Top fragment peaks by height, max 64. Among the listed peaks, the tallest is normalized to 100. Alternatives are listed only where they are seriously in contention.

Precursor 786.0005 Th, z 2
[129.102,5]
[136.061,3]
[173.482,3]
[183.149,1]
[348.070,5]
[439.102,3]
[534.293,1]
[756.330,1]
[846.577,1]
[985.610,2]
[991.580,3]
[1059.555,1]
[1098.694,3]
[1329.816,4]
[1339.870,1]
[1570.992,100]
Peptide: KIPLKPPPLELLNV, probability 60%
Peak labels:
991.58  y9
1329.82  y12
1339.87  b12
1570.99  precursor

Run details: The sample comes from Homo sapiens. Conditions of this sample: run type: fraction series; strain: SK-N-MC expressing HLA-A*02:01; material: cells; health: Ewing sarcoma; treatment: untreated; extract: HLA class I peptides (bb7.2 immunoprecipitation); fraction: 10. Protease digestion: not performed. For these measurements the instrument was Orbitrap Fusion.